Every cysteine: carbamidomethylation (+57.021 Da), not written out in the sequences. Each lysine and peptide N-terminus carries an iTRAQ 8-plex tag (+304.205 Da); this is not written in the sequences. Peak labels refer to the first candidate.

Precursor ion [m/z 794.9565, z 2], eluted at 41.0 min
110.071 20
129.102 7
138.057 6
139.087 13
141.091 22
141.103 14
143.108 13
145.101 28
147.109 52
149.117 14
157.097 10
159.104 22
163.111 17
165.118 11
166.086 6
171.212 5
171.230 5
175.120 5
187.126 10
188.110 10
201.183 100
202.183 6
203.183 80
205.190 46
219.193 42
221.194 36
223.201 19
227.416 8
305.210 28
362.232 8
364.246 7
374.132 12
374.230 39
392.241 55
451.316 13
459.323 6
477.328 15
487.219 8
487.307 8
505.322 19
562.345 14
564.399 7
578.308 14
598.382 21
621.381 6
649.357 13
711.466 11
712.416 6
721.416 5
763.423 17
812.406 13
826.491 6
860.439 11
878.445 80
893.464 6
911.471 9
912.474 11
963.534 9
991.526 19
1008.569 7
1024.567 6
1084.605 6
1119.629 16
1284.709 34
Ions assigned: y1 166.086, y2 598.382, y3 711.466, y4 826.491, b1 392.241, b2 505.322, b3 562.345, b5 763.423, b6 878.445, b7 991.526, b8++ 712.416, b6-H2O 860.439, a1 364.246, a2 477.328, a7 963.534, whole tag 305.210
Rank 1: SLGSNDLKF
Assignment confidence: 99%
Elemental formula: C57[13C]14H117N17[15N]2O21 | Backbone bonds with an ion: 7 of 8 | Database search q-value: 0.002

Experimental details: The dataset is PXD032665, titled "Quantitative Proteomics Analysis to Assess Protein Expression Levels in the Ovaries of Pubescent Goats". Sample: Capra hircus. Digestion enzyme: trypsin. Which instrument? Q Exactive HF.